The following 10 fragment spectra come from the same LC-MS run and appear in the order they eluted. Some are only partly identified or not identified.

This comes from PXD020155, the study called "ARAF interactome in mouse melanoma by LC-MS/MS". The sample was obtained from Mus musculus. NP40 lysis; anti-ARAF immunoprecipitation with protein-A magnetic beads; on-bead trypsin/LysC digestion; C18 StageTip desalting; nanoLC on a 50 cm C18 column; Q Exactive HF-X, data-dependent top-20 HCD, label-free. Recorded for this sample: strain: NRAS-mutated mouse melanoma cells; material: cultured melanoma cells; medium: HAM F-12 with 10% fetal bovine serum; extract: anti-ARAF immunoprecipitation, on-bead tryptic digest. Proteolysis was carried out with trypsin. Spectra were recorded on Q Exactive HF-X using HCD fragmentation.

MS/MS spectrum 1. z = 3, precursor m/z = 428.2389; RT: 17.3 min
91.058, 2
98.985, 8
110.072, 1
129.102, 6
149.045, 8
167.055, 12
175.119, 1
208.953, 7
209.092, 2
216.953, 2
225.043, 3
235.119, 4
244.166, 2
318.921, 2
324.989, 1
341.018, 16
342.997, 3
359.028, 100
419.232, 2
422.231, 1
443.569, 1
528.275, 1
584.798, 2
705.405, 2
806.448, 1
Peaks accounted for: y6 705.405, y7 806.448, y1-H2O 129.102, precursor-H2O^3 422.231, H immonium 110.072
Peptide: NKPHTPFRASK (60%)

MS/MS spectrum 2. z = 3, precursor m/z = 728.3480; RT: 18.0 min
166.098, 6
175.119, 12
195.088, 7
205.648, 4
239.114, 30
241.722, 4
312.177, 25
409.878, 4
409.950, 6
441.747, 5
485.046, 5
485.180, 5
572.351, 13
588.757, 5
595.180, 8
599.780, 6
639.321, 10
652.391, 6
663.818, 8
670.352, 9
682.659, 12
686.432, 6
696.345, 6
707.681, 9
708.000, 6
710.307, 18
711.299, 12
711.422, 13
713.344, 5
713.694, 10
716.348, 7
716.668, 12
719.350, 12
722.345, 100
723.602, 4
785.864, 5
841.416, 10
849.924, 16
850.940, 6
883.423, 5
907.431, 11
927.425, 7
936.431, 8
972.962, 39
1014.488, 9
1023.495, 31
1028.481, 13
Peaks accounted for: y1 175.119, y2 312.177, y5 639.321, y7 841.416, y16^2 849.924, y17^2 907.431, y18^2 972.962, y19^2 1023.495, y19^3 682.659, b2 239.114, b4 485.180, b14^2 722.345, b18^2 936.431, y14-H2O^2 719.350, y19-H2O^2 1014.488, b14-H2O^2 713.344, b18-H2O^2 927.425
Peptide: HTMDKDSRGAAATTTPTEHR (90%)
Mass error: +1.7 ppm

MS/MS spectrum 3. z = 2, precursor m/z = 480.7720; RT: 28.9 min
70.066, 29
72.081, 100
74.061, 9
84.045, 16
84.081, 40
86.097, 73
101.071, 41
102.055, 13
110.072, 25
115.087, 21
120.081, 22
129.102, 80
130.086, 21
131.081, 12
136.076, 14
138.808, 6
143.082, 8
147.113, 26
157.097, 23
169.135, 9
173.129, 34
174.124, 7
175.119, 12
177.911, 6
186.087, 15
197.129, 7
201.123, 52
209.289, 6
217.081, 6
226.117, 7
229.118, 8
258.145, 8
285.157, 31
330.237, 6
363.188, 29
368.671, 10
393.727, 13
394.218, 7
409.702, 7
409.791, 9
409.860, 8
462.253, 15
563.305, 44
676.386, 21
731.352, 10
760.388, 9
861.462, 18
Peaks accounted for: y1 147.113, y3 363.188, y4 462.253, y5 563.305, y6 676.386, y8 861.462, b2 157.097, b3 285.157, y1-NH3 130.086, y2-H2O 258.145, y7-H2O^2 393.727, y7-NH3^2 394.218, a2 129.102, int TV-CO 173.129, int GQ 186.087, int TV 201.123, int SE 217.081, V immonium 72.081, T immonium 74.061, E-H2O immonium 84.045, K-NH3 immonium 84.081, L/I immonium 86.097, Q immonium 101.071, E immonium 102.055
Peptide: VGQITVSEK (99%)
Mass error: +0.7 ppm

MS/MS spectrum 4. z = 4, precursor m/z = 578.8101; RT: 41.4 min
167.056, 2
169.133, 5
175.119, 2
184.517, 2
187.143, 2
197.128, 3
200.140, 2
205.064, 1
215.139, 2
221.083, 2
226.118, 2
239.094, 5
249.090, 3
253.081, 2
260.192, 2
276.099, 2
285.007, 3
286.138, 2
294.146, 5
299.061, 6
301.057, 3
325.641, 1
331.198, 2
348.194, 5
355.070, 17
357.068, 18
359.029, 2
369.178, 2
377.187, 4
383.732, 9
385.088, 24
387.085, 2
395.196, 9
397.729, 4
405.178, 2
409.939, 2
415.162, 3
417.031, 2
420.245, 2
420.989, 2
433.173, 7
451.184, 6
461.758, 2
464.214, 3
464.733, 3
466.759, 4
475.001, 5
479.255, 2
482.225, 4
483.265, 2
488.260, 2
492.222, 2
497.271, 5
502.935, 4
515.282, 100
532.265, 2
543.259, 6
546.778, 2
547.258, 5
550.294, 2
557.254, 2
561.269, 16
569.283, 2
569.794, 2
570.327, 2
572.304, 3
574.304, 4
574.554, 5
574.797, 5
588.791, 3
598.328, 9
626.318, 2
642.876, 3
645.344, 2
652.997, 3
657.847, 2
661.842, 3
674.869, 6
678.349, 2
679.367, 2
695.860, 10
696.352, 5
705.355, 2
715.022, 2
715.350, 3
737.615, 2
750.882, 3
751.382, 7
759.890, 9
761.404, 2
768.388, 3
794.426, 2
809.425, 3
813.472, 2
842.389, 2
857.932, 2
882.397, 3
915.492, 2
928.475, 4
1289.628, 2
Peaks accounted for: y4 420.245, y9^2 466.759, y11^2 588.791, y13^2 695.860, y14^2 759.890, y15^2 809.425, y16^3 572.304, b5 598.328, b6^2 348.194, b7^2 397.729, b8^2 461.758, y9-NH3 915.492, y14-H2O^2 750.882, y14-NH3^2 751.382, b6-NH3 678.349, precursor-H2O^4 574.304, precursor-NH3^4 574.554
Peptide: SRKPEPVQTLDEARDGISSVK (90%)
Mass error: -0.8 ppm

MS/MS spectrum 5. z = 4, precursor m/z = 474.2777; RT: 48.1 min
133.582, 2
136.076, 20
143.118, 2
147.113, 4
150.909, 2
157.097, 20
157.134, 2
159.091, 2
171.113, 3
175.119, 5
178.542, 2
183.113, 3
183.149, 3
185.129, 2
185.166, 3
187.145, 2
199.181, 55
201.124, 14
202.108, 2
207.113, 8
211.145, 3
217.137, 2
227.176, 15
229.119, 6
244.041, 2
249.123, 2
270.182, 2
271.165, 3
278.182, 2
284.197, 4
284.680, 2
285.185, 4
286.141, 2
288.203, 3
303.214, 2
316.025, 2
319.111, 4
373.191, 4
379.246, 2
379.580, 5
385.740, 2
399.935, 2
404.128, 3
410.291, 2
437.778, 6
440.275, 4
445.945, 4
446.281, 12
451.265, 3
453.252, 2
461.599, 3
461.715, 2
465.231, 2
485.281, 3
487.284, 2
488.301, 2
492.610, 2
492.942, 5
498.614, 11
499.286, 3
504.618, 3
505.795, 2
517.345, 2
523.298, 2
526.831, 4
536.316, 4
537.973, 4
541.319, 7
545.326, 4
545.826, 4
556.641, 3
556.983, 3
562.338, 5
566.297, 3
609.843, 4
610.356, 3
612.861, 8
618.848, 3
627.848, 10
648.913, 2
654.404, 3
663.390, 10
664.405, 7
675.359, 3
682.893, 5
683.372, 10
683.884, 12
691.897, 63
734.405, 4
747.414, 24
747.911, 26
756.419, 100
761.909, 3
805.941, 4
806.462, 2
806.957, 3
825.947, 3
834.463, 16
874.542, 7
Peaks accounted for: y1 147.113, y2 303.214, y3 440.275, y4 541.319, y4^2 271.165, y5 654.404, y8^2 505.795, y9^2 562.338, y10^2 612.861, y11^2 663.390, y12^2 691.897, y12^3 461.599, y13^2 756.419, y13^3 504.618, y15^2 834.463, y15^3 556.641, b2 227.176, b3 284.197, y12-H2O^2 682.893, y13-H2O^2 747.414, y13-NH3^2 747.911, y15-NH3^2 825.947, a2 199.181, int LG-CO 143.118, int GV 157.097, int AL-CO 157.134, int LG 171.113, int AL 185.129, int VE-CO 201.124, int VE 229.119, int LGV 270.182, int GVE 286.141
Peptide: LLGVEGTTLREALTHRK (99%)
Mass error: +1.1 ppm

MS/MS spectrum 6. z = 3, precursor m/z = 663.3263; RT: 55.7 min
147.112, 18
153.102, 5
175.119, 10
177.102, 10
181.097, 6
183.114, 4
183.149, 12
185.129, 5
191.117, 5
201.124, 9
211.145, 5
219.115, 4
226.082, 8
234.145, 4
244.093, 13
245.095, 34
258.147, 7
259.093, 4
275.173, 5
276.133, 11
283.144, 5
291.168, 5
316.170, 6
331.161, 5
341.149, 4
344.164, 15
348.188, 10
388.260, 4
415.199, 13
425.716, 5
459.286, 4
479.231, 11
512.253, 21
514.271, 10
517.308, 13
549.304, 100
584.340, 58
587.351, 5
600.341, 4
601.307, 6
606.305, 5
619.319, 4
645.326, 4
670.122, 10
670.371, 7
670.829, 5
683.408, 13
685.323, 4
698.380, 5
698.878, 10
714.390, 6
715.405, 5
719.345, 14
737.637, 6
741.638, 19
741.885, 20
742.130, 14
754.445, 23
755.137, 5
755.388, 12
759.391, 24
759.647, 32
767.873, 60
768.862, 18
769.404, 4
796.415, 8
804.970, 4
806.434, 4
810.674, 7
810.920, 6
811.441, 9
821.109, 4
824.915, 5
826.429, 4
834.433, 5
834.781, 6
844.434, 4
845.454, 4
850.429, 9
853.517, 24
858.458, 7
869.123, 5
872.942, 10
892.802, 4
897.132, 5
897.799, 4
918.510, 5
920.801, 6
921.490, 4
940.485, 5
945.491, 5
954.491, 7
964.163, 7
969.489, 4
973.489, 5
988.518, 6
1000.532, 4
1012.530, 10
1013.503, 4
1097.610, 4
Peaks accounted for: y1 175.119, y3 459.286, y6 850.429, y6^2 425.716, y9^2 606.305, y10^2 670.829, y11^2 719.345, y12^2 767.873, y14^2 872.942, b2 244.093, b3 341.149, b2-H2O 226.082
Peptide: ENPLPPEFVDYNNQRR (90%)
Mass error: +1.1 ppm

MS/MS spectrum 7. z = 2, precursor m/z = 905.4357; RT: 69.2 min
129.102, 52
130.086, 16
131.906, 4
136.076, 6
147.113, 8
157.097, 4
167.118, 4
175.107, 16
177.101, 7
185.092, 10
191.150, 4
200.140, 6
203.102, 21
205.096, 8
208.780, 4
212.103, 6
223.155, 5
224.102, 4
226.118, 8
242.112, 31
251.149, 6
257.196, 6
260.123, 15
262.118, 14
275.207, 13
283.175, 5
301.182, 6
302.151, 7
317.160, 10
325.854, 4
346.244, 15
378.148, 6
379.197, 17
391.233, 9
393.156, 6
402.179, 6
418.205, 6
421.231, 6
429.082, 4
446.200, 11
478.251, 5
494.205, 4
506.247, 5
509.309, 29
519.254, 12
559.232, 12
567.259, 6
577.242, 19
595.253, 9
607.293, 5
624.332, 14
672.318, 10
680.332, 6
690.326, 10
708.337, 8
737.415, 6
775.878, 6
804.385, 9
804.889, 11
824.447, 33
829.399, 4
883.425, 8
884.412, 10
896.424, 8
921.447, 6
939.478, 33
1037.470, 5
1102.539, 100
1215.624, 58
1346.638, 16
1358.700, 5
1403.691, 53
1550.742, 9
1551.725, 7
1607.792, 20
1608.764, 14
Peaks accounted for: y1 147.113, y2 275.207, y3 346.244, y4 509.309, y5 624.332, y6 737.415, y7 824.447, y8 939.478, y9 1102.539, y10 1215.624, y12 1403.691, y13 1550.742, y13^2 775.878, y14 1607.792, y14^2 804.385, b2 203.102, b3 260.123, b6 595.253, b7 708.337, y1-H2O 129.102, y1-NH3 130.086, y2-H2O 257.196, b2-H2O 185.092, b3-H2O 242.112, b5-H2O 446.200, b6-H2O 577.242, b7-H2O 690.326, a2 175.107, a6 567.259, precursor-H2O^2 896.424, int GF-CO 177.101, int AK 200.140, int GF 205.096, int GFG 262.118, int GMI 302.151, int GFGM 393.156, Y immonium 136.076, y14^2 isotope 804.889
Peptide: TTGFGMIYDSLDYAKK (99%)
Mass error: -4.8 ppm

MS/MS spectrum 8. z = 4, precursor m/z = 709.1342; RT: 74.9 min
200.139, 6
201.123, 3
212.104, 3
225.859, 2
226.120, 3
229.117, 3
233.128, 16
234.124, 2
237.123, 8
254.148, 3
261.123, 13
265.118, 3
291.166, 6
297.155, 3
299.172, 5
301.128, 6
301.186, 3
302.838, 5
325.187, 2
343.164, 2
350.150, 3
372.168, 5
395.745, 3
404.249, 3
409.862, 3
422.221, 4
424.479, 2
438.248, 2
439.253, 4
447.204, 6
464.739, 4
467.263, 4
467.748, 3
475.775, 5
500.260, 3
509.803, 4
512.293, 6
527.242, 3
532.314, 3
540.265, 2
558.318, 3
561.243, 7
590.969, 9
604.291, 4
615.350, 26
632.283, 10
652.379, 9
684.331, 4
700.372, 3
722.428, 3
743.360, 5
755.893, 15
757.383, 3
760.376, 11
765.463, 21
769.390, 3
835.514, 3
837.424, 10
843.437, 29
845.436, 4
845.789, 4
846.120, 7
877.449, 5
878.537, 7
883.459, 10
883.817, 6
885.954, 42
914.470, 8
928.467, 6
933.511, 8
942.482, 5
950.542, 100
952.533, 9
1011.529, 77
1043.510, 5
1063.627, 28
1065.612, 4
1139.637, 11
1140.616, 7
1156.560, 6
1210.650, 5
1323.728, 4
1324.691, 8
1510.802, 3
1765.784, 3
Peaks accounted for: y3 291.166, y4 404.249, y6 615.350, y8 843.437, y8^2 422.221, y9 914.470, y10 1011.529, y11 1139.637, y12 1210.650, y13 1324.691, y14 1510.802, y14^2 755.893, y15^2 837.424, y16^2 885.954, y16^3 590.969, y17^2 942.482, y23^3 845.789, b3 299.172, b5 512.293, b7 722.428, b8 835.514, b9 950.542, b9^2 475.775, b10 1063.627, b10^2 532.314, b12 1323.728, y16-NH3^2 877.449, b9-NH3 933.511, b9-NH3^2 467.263, int AK 200.139, int LD-CO 201.123, int PN 212.104, int LD 229.117, int PY-CO 233.128, int PY 261.123, int WN 301.128, int PNI 325.187, int YW 350.150, int WNA 372.168, int PILD 439.253, int PYW 447.204, int WNAK 500.260, int PYWN 561.243, int PYWNA 632.283, int PYWNAK 760.376, y23^3 isotope 846.120
Peptide: GQLGRPILDIPYWNAKPAPMPNIGSK (99%)
Mass error: -1.1 ppm

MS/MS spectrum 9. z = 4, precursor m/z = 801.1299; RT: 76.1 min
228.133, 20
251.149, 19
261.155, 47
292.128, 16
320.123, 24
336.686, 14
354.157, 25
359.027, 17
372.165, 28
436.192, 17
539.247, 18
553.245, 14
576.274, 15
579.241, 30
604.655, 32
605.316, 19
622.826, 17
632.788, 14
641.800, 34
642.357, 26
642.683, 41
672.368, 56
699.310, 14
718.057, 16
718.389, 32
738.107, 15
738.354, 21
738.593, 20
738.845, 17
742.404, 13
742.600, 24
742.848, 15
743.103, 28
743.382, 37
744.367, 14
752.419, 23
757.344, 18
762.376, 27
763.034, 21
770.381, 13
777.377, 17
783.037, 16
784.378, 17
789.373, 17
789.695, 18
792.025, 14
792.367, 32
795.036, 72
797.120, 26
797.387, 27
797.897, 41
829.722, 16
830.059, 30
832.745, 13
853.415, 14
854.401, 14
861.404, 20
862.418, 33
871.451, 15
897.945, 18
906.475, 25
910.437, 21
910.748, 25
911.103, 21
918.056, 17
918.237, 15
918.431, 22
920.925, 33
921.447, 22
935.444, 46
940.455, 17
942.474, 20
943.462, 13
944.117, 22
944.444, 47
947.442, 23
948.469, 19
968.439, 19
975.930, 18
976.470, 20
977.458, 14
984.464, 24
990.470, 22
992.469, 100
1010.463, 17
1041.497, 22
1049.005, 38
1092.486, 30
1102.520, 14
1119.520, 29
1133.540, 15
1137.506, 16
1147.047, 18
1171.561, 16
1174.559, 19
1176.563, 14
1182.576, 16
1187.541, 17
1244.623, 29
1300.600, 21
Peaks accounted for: y13^2 797.387, y15^2 935.444, y16^2 992.469, y17^2 1049.005, y20^2 1174.559, y22^3 861.404, y23^3 910.437, y24^3 944.117, y25^4 742.600, b3 372.165, b6^2 354.157, b9 968.439, b10^2 553.245, y14-NH3^2 853.415, y25^4 isotope 742.848, y25^4 2nd isotope 743.103, y24^3 isotope 944.444
Peptide: SFHTFSFGGHLNFEAYVQYREYAGFAR (90%)
Mass error: +0.4 ppm

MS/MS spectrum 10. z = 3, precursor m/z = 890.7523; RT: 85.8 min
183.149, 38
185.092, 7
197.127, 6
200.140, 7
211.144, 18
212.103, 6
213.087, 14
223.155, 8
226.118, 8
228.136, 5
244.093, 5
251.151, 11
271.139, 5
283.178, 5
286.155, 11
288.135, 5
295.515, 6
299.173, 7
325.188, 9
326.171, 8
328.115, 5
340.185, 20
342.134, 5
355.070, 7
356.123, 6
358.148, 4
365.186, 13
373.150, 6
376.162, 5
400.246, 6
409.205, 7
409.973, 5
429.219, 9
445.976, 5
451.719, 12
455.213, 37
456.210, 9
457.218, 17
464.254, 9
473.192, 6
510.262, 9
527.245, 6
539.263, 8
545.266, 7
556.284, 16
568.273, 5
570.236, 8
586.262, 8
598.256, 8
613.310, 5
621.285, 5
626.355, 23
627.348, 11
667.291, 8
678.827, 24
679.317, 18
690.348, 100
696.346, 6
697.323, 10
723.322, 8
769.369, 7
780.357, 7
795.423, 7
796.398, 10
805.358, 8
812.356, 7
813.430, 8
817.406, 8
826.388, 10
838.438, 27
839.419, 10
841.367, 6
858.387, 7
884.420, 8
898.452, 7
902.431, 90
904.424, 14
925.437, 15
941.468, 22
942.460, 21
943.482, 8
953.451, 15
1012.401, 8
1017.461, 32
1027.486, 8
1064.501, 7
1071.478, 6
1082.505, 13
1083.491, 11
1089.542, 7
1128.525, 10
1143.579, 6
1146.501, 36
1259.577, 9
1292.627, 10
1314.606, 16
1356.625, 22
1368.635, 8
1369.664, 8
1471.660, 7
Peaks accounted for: y3 365.186, y4 464.254, y6 690.348, y8 902.431, y8^2 451.719, y9 1017.461, y10 1146.501, y11 1259.577, y12 1356.625, y12^2 678.827, y13 1471.660, b2 286.155, b4 457.218, b5 556.284, b6 613.310, b8 813.430, b9 942.460, b12 1314.606, y2-H2O 200.140, y6-CH4SO 626.355, y8-H2O 884.420, y9-CH4SO 953.451, y10-CH4SO 1082.505, y11-H2O^2 621.285, b5-NH3 539.263, b7-H2O 696.346, b7-NH3 697.323, b8-H2O 795.423, b8-NH3 796.398, b9-NH3 925.437, int PI-CO 183.149, int DP-CO 185.092, int PI 211.144, int DP 213.087, int GNV 271.139, int DPI 326.171, int DPD 328.115, int PIE 340.185, int WGN 358.148, int WAD 373.150, int DPIE 455.213, int PIEDPD 667.291
Peptide: VWGNVGTVEWADPIEDPDPEVM(ox)AK (99%)
Mass error: +1.2 ppm